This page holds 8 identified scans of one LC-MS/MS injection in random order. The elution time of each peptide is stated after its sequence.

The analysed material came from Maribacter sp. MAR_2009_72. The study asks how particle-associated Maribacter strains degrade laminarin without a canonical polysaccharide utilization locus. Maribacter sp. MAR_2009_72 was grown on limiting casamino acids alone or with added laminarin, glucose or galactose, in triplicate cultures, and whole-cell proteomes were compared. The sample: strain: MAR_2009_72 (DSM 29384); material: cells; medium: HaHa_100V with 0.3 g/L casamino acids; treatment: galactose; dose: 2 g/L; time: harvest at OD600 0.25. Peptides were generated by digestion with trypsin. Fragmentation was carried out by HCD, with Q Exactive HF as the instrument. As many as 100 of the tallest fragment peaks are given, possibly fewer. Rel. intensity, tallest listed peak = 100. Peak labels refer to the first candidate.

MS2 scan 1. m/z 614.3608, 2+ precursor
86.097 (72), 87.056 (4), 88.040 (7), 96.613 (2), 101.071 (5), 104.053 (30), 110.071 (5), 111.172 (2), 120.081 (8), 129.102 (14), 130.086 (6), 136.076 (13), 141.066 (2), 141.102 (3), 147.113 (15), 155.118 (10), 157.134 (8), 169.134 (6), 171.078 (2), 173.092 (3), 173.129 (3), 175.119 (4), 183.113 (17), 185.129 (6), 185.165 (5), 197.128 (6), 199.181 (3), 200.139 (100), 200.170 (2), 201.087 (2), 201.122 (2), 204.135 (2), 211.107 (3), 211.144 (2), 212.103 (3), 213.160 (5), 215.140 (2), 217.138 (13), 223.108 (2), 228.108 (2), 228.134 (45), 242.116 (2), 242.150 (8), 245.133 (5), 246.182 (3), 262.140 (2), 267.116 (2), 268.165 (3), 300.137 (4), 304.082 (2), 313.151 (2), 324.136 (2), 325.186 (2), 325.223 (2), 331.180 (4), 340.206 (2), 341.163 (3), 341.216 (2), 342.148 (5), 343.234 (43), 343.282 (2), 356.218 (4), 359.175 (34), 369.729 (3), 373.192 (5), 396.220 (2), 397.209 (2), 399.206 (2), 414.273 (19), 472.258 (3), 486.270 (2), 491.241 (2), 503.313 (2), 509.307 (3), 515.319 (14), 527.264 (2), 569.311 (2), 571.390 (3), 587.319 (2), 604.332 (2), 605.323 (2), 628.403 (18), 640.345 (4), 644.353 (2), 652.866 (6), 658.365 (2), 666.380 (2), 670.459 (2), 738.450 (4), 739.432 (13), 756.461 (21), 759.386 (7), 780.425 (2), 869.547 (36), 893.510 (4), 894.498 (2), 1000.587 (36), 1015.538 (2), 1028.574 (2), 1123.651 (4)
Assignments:
mz,ion
86.097,Imm-L/I
87.056,a1
101.071,Imm-Q
104.053,Imm-M
129.102,y1-H2O
130.086,y1-NH3
147.113,y1
169.134,internal PV-CO
173.092,internal TA
197.128,internal PV
200.139,a2
211.107,b2-NH3
215.140,internal LT
217.138,internal LM-CO
228.134,b2
242.150,internal LQ
245.133,internal LM
246.182,y2
268.165,internal APV
325.223,y3-H2O
331.180,a3
341.163,b3-H2O
342.148,b3-NH3
343.234,y3
359.175,b3
369.729,y7-H2O++
373.192,internal MLQ
414.273,y4
472.258,b4
515.319,y5
628.403,y6
738.450,y7-H2O
739.432,y7-NH3
756.461,y7
869.547,y8
1000.587,y9
Putative peptide: NLMLQLTAPVK, probability 0.99
Recorded at 55.4 min

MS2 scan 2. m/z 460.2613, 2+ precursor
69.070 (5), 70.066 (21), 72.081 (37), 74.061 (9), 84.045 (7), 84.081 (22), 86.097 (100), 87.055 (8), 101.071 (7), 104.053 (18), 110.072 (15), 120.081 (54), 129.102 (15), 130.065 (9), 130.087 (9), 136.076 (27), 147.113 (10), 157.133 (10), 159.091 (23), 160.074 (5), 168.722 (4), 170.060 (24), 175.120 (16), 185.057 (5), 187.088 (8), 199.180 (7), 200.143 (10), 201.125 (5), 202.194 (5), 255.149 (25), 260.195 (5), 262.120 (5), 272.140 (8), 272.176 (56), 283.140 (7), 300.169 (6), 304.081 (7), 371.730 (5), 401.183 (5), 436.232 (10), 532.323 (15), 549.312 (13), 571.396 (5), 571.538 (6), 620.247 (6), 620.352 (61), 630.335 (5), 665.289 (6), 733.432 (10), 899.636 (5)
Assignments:
mz,ion
86.097,Imm-L/I
87.055,Imm-N
120.081,Imm-F
159.091,Imm-W
175.120,y1
262.120,internal FN
272.140,y2-NH3
272.176,a2
300.169,b2
436.232,y3
549.312,y4
620.352,y5
733.432,y6
Putative peptide: WIALFNR, probability 0.99
Recorded at 59.9 min

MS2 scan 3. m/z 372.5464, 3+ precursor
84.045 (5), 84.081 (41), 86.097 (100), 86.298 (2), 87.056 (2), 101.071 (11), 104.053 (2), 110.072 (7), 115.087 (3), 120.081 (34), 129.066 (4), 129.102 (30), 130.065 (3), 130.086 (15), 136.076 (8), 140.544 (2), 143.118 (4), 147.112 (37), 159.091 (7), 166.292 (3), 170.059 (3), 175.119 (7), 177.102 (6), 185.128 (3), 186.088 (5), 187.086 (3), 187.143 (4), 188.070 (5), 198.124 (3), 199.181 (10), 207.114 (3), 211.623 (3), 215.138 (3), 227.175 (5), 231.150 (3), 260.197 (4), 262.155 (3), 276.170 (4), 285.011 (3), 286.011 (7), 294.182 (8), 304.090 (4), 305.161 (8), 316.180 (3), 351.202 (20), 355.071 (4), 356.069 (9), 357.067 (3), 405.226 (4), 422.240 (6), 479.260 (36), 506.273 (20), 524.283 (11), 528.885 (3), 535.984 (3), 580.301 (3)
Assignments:
mz,ion
84.081,Imm-K-NH3
86.097,Imm-L/I
101.071,internal GA-CO
120.081,Imm-F
129.066,internal GA
129.102,y1-H2O
130.086,y1-NH3
147.112,y1
186.088,internal GAG
187.143,internal TL-CO
211.623,y4++
215.138,internal TL
276.170,b2
294.182,y2
351.202,y3
405.226,b3-H2O
422.240,y4
479.260,y5
506.273,b4-H2O
524.283,b4
Putative peptide: KFFTLGAGFK, probability 0.99
Recorded at 46.6 min

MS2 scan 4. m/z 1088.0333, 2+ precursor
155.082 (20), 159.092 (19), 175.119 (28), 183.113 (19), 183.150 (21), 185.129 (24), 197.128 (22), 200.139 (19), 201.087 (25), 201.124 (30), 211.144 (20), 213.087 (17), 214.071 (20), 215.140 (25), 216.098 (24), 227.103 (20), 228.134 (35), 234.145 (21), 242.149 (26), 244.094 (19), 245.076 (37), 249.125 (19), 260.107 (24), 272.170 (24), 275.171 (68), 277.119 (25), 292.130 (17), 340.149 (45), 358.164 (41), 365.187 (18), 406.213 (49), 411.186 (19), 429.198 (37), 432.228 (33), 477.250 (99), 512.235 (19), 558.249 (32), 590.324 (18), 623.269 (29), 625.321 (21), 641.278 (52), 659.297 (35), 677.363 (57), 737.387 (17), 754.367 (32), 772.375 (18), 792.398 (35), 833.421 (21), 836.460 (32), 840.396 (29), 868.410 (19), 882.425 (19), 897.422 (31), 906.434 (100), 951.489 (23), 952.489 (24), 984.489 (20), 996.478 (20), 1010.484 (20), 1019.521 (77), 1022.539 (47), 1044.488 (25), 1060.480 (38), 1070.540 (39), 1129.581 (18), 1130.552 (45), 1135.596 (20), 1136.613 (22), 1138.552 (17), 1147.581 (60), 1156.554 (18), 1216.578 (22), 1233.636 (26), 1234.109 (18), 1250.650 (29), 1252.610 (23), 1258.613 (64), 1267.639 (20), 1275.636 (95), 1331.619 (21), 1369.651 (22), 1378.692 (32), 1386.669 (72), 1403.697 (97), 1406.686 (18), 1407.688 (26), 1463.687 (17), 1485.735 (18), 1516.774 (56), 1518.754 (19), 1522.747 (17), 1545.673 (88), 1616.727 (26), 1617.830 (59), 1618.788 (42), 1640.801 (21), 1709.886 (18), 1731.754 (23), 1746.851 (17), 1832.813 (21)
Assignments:
mz,ion
185.129,internal LA
197.128,internal TL-H2O
200.139,y2-H2O
201.087,internal AE
201.124,y2-NH3
215.140,internal TL
228.134,internal IN
242.149,internal LQ
245.076,b2
260.107,internal AMG
275.171,y3
340.149,b3-H2O
358.164,b3
406.213,y4
411.186,b4-H2O
429.198,b4
477.250,y5
558.249,b5
590.324,y6
641.278,b6-H2O
659.297,b6
677.363,y7
754.367,b7-H2O
772.375,b7
792.398,y8
882.425,b8-H2O
906.434,y9
1010.484,b9-H2O
1019.521,y10
1129.581,y11-H2O
1130.552,y11-NH3
1138.552,b10-H2O
1147.581,y11
1156.554,b10
1252.610,b11-NH3
1258.613,y12-NH3
1275.636,y12
1386.669,y13-NH3
1403.697,y13
1516.774,y14
1617.830,y15
1746.851,y16
Putative peptide: EDLAETLQQQINDSIAMGAK, probability 0.99
Recorded at 79.3 min

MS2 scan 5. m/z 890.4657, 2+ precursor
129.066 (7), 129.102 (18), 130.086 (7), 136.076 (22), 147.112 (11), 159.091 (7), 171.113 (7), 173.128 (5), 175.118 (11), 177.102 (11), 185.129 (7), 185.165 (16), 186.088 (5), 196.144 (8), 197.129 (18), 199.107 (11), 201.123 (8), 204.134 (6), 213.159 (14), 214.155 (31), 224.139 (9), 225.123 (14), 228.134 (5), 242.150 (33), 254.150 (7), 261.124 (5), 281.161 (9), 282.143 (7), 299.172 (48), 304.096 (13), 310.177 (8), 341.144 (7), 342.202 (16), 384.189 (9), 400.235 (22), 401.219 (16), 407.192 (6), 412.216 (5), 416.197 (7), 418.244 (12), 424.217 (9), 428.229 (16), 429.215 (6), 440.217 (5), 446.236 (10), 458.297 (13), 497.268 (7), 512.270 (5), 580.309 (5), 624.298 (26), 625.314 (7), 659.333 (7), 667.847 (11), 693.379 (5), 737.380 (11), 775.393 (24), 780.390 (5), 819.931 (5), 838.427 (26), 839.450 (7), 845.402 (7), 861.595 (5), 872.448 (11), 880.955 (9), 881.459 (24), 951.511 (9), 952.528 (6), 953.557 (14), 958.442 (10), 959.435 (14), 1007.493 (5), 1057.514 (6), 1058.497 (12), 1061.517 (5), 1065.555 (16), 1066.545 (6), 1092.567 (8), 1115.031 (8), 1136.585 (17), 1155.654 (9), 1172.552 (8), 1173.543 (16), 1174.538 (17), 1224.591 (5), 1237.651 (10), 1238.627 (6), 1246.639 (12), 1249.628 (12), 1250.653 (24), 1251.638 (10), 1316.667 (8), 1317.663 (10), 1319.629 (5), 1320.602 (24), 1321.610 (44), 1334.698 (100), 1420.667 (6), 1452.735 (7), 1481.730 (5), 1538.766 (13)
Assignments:
mz,ion
129.102,y1-H2O
130.086,y1-NH3
136.076,Imm-Y
147.112,y1
171.113,internal LG
185.129,internal IA
186.088,internal AN
199.107,internal PT
214.155,a2
224.139,b2-H2O
225.123,b2-NH3
228.134,internal NL
242.150,b2
281.161,b3-H2O
282.143,b3-NH3
299.172,b3
310.177,y2
384.189,internal PTAN
407.192,y3-NH3
418.244,a4
424.217,y3
428.229,b4-H2O
429.215,b4-NH3
446.236,b4
497.268,internal PTANL
624.298,y5
659.333,y12-NH3++
667.847,y12++
737.380,y6
838.427,y7
881.459,precursor-H2O++
951.511,y8
1065.555,y9
1136.585,y10
1237.651,y11
1316.667,y12-H2O
1317.663,y12-NH3
1334.698,y12
1452.735,b14-H2O
1538.766,y14
Putative peptide: QLGFPTANLTIAENYK, probability 0.99
Recorded at 60.7 min

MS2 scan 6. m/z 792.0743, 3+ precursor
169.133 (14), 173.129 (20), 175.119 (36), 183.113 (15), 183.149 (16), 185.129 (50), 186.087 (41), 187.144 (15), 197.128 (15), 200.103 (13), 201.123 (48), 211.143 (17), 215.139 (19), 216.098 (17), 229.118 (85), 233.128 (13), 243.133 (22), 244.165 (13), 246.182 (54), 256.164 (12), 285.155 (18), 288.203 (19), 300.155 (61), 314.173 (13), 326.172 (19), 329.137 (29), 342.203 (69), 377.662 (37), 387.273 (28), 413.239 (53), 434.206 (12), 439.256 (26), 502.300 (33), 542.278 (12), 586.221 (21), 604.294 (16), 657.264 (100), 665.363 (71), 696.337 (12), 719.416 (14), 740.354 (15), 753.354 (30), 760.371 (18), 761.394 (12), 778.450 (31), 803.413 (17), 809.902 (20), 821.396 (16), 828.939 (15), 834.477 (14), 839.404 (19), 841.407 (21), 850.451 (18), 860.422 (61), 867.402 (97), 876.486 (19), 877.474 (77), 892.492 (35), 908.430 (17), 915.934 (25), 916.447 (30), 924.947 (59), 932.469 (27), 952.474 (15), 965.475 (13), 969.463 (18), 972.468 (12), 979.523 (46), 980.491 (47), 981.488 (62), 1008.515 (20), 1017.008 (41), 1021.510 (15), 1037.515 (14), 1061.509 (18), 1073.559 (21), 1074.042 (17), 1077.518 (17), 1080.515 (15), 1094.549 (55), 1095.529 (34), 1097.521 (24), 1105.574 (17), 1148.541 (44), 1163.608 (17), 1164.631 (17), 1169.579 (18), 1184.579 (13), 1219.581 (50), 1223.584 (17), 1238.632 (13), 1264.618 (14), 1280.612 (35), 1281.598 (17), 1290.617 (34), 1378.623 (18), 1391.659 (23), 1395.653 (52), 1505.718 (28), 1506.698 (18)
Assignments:
mz,ion
201.123,a2
229.118,b2
246.182,y2
300.155,internal DLA
314.173,internal ALE
342.203,b3
413.239,b4
604.294,y5
696.337,y13++
753.354,y14++
809.902,y15++
860.422,y16++
915.934,y17-H2O++
924.947,y17++
932.469,y8
981.488,y18++
1017.008,y19++
1061.509,y9
1073.559,y20++
1148.541,y10
1219.581,y11
1290.617,y12
1391.659,y13
1505.718,y14
Putative peptide: IDLALETLNTAASEAEKNEDVK, probability 0.99
Recorded at 64.7 min

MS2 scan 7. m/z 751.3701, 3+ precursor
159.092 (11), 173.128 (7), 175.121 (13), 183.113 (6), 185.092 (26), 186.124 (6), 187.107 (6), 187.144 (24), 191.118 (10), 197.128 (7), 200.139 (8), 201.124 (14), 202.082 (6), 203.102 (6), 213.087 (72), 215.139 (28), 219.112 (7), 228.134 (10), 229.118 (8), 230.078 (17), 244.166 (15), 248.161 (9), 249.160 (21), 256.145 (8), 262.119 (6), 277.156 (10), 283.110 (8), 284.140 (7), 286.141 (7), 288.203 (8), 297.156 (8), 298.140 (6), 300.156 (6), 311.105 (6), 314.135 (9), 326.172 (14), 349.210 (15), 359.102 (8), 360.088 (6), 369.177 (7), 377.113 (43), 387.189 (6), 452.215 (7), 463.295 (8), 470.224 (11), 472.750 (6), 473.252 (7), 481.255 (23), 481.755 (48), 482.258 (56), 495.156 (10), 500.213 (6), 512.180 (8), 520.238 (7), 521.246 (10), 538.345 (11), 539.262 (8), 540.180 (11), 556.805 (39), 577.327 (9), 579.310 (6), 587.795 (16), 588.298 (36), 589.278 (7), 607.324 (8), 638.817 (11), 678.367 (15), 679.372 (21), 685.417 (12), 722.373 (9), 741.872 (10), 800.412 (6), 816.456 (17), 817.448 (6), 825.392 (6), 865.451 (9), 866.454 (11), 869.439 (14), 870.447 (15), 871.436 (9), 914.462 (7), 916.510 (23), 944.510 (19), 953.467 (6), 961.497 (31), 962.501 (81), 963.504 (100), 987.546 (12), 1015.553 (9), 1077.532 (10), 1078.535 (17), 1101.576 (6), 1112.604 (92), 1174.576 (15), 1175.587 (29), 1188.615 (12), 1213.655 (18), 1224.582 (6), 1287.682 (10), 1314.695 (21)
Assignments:
mz,ion
175.121,y1
202.082,a2
230.078,b2
286.141,internal ADV
288.203,y2
297.156,internal PAQ
300.156,internal IAD
359.102,b3-H2O
360.088,b3-NH3
377.113,b3
387.189,internal ADVT
512.180,a4
538.345,y4
540.180,b4
556.805,y9++
607.324,y10++
685.417,y5
800.412,y14++
816.456,y6
944.510,y7
1015.553,y8
1112.604,y9
1213.655,y10
1314.695,y11
Putative peptide: DNM[+15.9949]YIADVTTPAQMFHILR, probability 0.99
Recorded at 74.6 min

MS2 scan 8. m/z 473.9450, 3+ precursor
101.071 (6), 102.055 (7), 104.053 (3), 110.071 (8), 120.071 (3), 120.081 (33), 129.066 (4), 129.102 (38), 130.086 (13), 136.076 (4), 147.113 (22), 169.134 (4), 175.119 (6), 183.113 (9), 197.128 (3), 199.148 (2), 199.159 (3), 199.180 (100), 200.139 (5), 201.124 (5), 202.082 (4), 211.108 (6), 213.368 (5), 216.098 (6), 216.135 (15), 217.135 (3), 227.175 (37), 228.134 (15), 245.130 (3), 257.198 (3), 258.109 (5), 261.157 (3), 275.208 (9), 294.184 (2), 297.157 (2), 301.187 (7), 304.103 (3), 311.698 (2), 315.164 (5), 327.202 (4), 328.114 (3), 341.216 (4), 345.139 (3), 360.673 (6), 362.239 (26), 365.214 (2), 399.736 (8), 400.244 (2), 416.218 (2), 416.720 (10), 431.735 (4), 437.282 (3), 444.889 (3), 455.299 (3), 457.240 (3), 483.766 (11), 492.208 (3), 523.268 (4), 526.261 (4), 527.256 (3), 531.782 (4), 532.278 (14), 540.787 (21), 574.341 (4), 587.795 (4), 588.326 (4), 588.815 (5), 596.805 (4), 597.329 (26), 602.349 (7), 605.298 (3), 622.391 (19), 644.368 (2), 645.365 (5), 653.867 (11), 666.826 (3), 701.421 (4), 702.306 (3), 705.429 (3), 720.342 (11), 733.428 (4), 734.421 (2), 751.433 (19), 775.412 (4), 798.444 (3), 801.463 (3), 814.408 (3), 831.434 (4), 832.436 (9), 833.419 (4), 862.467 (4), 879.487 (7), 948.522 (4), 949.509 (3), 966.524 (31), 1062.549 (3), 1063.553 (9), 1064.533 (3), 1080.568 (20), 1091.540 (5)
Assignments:
mz,ion
101.071,Imm-Q
102.055,Imm-E
120.081,Imm-F
129.102,y1-H2O
130.086,y1-NH3
147.113,y1
183.113,internal IS-H2O
199.180,a2
200.139,internal LN-CO
201.124,internal IS
202.082,internal NS
216.098,internal SQ
216.135,internal SK
227.175,b2
228.134,internal LN
257.198,y2-H2O
258.109,internal QE
275.208,y2
297.157,internal LNS-H2O
311.698,y5++
315.164,internal LNS
341.216,internal LLN
345.139,internal SQE
362.239,y3
431.735,y7-NH3++
483.766,y8++
492.208,internal SQEF
531.782,y9-H2O++
532.278,y9-NH3++
540.787,y9++
588.326,y10-H2O++
588.815,y10-NH3++
597.329,y10++
622.391,y5
653.867,y11++
733.428,y6-H2O
751.433,y6
862.467,y7-NH3
879.487,y7
948.522,y8-H2O
966.524,y8
1062.549,y9-H2O
1080.568,y9
Putative peptide: ILLNSQEFISKK, probability 0.99
Recorded at 41.1 min